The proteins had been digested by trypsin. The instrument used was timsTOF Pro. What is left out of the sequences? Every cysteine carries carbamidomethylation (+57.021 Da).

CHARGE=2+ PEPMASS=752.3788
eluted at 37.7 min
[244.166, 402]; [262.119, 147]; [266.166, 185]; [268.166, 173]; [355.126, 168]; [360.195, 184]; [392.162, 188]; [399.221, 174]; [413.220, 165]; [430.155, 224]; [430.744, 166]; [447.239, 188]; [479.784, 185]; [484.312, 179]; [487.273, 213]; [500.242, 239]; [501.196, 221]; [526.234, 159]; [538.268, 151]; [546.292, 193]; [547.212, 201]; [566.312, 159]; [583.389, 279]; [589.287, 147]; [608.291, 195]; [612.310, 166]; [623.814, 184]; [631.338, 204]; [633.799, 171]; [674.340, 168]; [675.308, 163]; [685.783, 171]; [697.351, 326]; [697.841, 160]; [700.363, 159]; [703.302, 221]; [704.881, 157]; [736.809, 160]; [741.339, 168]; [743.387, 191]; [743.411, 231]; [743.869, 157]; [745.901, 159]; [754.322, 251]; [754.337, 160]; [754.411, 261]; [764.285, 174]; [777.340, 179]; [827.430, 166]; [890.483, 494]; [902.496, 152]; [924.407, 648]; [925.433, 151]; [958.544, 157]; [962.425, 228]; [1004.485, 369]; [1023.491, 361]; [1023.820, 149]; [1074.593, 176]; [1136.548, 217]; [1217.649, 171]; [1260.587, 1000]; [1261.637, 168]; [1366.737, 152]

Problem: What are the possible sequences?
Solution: DEQGAIFIDRDPK [near certain]

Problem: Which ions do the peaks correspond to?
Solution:
y2	244.166
b3-H2O	355.126
b4	430.155
b5	501.196
y10++	566.312
y5-H2O	612.310
y6	743.411
prec-NH3++	743.869
y7	890.483
y9	1074.593
b11	1260.587

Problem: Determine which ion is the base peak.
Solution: The peak at m/z 1260.587 is assigned to b11, which represents the first 11 residues (DEQGAIFIDRD), charge 1+.